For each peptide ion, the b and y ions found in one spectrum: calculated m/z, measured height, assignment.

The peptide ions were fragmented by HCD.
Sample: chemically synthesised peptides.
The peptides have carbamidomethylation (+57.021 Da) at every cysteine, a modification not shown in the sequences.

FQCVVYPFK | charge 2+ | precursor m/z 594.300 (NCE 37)
147.113	21 "y1"
276.134	25 "b2"
294.181	22 "y2"
391.234	100 "y3"
436.165	8 "b3"
456.736	1 "y7^2+"
535.233	1 "b4"
554.297	34 "y4"
634.302	1 "b5"
653.366	11 "y5"
752.434	6 "y6"
912.465	13 "y7"
1040.523	1 "y8"

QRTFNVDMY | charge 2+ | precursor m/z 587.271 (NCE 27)
182.081	30 "y1"
285.167	3 "b2"
313.122	17 "y2"
324.167	3 "b5^2+"
373.701	4 "b6^2+"
386.215	1 "b3"
428.149	1 "y3"
431.214	22 "b7^2+"
496.735	2 "b8^2+"
533.283	4 "b4"
647.326	15 "b5"
746.394	16 "b6"
861.421	100 "b7"
992.462	33 "b8"

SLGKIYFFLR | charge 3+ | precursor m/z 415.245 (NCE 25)
175.119	10 "y1"
201.123	22 "b2"
218.139	4 "y3^2+"
258.145	1 "b3"
288.203	19 "y2"
291.674	3 "y4^2+"
331.697	1 "b6^2+"
373.205	1 "y5^2+"
386.240	4 "b4"
429.747	1 "y6^2+"
435.271	56 "y3"
493.795	6 "y7^2+"
499.324	7 "b5"
522.305	100 "y8^2+"
578.847	14 "y9^2+"
582.340	51 "y4"
662.387	13 "b6"
745.403	71 "y5"
809.456	5 "b7"
858.487	54 "y6"
956.524	1 "b8"
1043.604	1 "y8"

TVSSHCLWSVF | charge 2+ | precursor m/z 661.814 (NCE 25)
166.086	74 "y1"
201.123	23 "b2"
265.155	52 "y2"
288.155	2 "b3"
352.187	8 "y3"
393.184	3 "b7^2+"
486.224	20 "b8^2+"
512.246	5 "b5"
529.740	38 "b9^2+"
538.266	8 "y4"
561.755	4 "y9^2+"
579.274	12 "b10^2+"
672.277	7 "b6"
785.361	41 "b7"
971.440	73 "b8"
1058.472	100 "b9"
1122.504	25 "y9"
1157.541	29 "b10"

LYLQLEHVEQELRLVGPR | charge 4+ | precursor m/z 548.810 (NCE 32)
175.119	2 "y1"
277.155	25 "b2"
329.193	2 "y3"
405.769	14 "y7^2+"
428.262	1 "y4"
478.272	13 "y12^3+"
521.286	2 "y13^3+"
534.320	7 "y9^2+"
541.346	2 "y5"
558.981	18 "y14^3+"
598.841	13 "y10^2+"
601.667	20 "y15^3+"
639.362	100 "y16^3+"
648.375	20 "y11^2+"
693.716	43 "y17^3+"
716.905	36 "y12^2+"
781.426	34 "y13^2+"
837.968	50 "y14^2+"
901.997	19 "y15^2+"